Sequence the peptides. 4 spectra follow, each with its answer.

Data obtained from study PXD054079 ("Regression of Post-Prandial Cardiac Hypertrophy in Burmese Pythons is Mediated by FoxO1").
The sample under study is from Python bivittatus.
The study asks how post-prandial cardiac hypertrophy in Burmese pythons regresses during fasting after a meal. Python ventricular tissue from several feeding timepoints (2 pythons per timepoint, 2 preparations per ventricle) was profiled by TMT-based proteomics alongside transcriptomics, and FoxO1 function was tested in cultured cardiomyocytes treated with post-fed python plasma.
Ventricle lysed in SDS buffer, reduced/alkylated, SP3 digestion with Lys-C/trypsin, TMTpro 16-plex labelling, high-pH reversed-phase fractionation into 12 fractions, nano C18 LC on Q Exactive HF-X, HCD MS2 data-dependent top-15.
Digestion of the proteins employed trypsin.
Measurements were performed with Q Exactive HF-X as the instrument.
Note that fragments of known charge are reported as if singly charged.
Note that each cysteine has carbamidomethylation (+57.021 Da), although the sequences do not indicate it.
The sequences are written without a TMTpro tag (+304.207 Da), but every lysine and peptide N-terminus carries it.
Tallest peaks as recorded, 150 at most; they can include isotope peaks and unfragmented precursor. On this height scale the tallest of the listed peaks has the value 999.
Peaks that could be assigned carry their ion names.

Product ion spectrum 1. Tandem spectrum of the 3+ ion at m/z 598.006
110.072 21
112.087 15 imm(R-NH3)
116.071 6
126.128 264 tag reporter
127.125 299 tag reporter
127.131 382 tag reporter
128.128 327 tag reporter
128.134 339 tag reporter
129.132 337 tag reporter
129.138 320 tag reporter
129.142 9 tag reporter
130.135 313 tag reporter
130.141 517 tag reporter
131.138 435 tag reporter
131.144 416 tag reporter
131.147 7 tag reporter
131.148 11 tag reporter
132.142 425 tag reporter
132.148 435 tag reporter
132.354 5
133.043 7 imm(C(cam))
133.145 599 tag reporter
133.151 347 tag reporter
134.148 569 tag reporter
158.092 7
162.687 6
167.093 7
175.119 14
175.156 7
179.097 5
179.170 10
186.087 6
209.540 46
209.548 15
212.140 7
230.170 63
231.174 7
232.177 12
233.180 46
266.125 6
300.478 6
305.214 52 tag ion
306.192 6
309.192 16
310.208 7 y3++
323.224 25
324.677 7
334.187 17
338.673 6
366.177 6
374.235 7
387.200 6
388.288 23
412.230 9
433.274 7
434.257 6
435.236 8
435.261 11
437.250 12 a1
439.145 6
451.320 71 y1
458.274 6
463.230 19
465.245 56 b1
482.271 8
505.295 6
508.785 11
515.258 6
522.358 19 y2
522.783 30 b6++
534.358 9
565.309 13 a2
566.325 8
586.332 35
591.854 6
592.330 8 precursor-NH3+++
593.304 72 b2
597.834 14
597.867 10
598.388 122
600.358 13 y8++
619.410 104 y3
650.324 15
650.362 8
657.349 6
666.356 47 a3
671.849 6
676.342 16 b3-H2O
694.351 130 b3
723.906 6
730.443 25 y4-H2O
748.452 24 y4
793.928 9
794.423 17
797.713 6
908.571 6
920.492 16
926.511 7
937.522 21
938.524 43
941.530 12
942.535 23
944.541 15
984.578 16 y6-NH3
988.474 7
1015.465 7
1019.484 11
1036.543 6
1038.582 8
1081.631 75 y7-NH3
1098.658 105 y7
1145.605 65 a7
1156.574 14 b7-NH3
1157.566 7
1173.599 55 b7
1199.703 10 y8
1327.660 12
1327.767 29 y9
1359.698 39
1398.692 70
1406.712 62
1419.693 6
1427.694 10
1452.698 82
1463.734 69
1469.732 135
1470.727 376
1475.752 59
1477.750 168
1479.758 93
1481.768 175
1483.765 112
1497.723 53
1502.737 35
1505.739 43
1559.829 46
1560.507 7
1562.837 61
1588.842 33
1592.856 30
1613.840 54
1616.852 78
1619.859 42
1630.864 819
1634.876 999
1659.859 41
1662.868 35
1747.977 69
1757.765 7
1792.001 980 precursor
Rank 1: CQTPPREPAK
Match confidence: 90%
Elemental formula: C65[13C]14H132N18[15N]4O22S
Bond coverage: 7 of 9
Protein: Protein ADP-ribosylarginine hydrolase-like protein 1 isoform X1 (ADPRHL1, A0A9F5MPV3)
Position in protein: 1313-1322

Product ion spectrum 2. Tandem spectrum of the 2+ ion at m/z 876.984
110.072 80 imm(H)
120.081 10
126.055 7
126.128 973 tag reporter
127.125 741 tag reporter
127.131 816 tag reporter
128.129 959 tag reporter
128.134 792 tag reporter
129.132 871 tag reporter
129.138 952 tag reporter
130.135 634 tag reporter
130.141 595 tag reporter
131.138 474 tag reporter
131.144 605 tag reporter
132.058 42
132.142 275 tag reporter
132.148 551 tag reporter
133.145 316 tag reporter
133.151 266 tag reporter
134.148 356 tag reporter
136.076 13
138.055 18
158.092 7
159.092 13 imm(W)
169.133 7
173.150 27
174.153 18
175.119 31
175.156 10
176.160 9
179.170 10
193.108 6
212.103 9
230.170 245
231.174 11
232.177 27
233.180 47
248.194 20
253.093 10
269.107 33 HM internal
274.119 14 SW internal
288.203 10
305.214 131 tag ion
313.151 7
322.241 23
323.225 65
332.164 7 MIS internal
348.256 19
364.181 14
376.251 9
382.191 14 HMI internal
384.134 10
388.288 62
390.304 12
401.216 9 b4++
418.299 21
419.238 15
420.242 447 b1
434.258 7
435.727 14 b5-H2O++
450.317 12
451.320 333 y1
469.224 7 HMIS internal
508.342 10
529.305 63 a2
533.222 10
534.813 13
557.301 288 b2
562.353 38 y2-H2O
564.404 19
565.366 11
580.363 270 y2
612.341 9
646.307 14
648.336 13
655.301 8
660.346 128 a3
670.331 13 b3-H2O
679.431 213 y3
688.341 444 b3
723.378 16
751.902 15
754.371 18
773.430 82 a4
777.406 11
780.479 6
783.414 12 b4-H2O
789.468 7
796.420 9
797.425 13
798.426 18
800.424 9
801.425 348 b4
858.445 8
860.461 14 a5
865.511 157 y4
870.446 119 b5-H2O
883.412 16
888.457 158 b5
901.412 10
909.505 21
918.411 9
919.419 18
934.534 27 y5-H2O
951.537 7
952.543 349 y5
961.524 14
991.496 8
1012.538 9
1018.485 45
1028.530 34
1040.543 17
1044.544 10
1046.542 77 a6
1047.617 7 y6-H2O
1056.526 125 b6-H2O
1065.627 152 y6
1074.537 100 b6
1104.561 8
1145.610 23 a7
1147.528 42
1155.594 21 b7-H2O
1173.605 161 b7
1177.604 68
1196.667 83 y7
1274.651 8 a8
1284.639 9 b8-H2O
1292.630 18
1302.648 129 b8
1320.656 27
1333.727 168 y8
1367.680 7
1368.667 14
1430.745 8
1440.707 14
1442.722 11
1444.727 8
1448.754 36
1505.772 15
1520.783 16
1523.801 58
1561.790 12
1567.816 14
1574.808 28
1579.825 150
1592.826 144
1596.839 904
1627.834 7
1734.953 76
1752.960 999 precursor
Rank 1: DHMISWVEK
Match confidence: 99%
Elemental formula: C67[13C]14H127N15[15N]4O21S
Bond coverage: 8 of 8
Protein: ATP synthase subunit b (ATP5PB, A0A9F2KV11)
Position in protein: 215-223

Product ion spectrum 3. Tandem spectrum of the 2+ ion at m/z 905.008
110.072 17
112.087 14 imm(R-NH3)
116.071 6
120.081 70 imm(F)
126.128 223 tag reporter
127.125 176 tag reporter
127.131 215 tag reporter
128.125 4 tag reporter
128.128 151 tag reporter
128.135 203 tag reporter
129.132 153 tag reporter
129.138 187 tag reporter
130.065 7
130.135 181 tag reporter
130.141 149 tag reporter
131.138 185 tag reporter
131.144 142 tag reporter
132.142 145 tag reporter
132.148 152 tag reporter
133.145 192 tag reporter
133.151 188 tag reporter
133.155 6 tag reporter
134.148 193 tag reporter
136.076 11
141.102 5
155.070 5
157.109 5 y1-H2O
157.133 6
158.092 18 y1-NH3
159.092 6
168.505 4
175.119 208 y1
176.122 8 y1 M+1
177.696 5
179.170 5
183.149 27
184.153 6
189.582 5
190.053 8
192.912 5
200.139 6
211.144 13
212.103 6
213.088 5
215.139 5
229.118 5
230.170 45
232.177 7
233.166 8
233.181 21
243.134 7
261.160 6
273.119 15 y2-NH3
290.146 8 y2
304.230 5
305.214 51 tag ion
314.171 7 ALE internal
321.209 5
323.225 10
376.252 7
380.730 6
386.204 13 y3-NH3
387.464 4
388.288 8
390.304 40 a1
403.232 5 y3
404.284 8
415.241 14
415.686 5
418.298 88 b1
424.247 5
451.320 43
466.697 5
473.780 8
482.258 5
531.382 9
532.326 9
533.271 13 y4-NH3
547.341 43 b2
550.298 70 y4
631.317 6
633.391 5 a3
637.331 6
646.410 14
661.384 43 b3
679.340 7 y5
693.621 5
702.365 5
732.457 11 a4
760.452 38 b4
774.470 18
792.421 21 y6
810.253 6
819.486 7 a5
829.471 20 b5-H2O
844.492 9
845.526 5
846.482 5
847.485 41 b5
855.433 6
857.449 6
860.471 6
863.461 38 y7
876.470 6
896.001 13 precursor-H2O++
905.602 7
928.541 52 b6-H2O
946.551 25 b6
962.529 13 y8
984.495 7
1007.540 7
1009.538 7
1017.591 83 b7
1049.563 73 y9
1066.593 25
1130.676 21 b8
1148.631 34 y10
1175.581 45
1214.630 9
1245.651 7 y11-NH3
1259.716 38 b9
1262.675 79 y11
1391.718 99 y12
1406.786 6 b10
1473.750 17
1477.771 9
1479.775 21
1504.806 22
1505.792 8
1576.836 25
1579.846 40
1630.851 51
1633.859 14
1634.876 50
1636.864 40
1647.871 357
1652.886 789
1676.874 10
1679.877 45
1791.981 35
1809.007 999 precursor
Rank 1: LENVSVALEFLDR
Match confidence: 99%
Elemental formula: C75[13C]7H134N18[15N]2O25
Bond coverage: 12 of 12
Protein: Filamin-C (FLNC, A0A9F5IMK9)
Position in protein: 100-112

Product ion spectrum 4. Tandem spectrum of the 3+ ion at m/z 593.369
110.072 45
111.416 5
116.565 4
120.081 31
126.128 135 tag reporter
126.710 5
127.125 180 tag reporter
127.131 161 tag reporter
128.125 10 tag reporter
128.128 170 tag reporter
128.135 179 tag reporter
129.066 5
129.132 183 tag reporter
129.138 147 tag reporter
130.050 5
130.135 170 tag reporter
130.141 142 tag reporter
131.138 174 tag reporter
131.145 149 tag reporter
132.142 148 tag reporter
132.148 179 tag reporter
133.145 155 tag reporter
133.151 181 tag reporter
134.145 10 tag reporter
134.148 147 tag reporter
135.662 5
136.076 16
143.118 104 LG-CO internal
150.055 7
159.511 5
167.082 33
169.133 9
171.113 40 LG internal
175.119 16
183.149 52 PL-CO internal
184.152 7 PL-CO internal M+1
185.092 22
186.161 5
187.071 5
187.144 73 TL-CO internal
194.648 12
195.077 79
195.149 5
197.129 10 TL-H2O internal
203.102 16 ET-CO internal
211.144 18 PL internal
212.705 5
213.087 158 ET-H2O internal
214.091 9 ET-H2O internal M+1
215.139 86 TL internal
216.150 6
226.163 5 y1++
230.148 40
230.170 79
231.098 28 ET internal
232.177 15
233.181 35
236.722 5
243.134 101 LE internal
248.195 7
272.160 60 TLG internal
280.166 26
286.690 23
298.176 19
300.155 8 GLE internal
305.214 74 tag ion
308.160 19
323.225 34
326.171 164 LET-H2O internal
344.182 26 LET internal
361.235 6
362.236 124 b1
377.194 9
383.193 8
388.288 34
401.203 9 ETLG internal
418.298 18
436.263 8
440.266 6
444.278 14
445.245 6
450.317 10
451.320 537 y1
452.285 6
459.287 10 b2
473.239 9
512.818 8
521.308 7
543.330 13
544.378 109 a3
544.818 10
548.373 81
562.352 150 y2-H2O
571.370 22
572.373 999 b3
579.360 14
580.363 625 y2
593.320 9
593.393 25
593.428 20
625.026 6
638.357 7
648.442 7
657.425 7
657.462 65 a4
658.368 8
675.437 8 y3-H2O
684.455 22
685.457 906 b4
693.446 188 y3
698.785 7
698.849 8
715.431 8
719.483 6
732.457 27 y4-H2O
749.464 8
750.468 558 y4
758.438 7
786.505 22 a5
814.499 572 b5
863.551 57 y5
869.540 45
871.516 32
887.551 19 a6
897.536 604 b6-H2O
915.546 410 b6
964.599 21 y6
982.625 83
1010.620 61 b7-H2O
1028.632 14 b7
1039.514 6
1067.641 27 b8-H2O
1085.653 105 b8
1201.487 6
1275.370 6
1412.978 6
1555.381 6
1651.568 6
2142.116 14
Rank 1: GPLLETLGLEK
Match confidence: 99%
Elemental formula: C69[13C]14H142N14[15N]4O23
Bond coverage: 10 of 10
Protein: non-specific serine/threonine protein kinase (SPEG, A0A9F5IYB1)
Position in protein: 2193-2203